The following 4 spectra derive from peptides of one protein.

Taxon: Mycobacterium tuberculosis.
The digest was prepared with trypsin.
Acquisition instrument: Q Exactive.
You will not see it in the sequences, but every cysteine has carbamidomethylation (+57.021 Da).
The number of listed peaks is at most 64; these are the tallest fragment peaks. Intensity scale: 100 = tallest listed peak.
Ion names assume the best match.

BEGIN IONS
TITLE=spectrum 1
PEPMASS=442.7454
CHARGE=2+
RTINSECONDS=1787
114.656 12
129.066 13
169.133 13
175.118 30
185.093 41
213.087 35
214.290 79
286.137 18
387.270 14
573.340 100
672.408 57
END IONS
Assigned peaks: {"y1+ +R": 175.118, "y3+ +VL": 387.270, "y5+ +GE": 573.340, "y6+ +V": 672.408, "b2+ +DP": 213.087, "a2+": 185.093, "internal VGE": 286.137}
Match: DPVGEVLR
Conf.: confident, 99%
Also possible: none

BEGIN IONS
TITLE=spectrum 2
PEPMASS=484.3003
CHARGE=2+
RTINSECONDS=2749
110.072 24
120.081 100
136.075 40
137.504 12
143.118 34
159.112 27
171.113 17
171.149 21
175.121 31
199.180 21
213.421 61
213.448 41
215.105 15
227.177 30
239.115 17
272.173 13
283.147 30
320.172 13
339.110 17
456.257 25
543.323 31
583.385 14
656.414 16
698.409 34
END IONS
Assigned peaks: {"y1+ +R": 175.121, "y2+ +P": 272.173, "y5+ +VVI": 583.385, "y6+ +D": 698.409, "b2+ +GL": 171.113, "a2+": 143.118}
Match: GLVDVVIPR
Conf.: confident, 99%
Also possible: none

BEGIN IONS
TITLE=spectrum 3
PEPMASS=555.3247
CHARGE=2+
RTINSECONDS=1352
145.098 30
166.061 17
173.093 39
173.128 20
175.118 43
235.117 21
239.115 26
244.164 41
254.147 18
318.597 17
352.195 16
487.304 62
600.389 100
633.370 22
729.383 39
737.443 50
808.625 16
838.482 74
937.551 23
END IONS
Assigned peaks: {"y1+ +R": 175.118, "y4+ +IQA": 487.304, "y5+ +L": 600.389, "y6+ +H": 737.443, "y7+ +T": 838.482, "y8+ +V": 937.551, "b2+ +AT": 173.093, "b3-H2O+": 254.147, "a2+": 145.098, "a3+": 244.164, "internal TH": 239.115}
Match: ATVTHLIQAR
Conf.: confident, 99%
Also possible: none

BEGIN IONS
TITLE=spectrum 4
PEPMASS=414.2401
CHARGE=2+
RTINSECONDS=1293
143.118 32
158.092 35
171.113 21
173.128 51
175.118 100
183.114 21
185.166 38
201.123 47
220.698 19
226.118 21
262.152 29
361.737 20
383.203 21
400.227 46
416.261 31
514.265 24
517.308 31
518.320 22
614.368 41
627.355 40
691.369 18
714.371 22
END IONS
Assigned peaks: {"y1+ +R": 175.118, "y3+ +PQ": 400.227, "y4+ +N": 514.265, "y5+ +L": 627.355, "y6+ +S": 714.371, "b2+ +LS": 201.123, "y1-NH3+": 158.092, "y3-NH3+": 383.203, "b2-H2O+": 183.114, "a2+": 173.128, "internal PQ": 226.118}
Match: LSLNPQR
Conf.: confident, 98%
Also possible: none

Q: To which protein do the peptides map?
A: Gamma-glutamyl phosphate reductase (proA, P9WHV1).

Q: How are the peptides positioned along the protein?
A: LSLNPQR (79-85), DPVGEVLR (101-108), ATVTHLIQAR (195-204), GLVDVVIPR (205-213).

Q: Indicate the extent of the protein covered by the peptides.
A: A total of 34 of 415 residues (8%).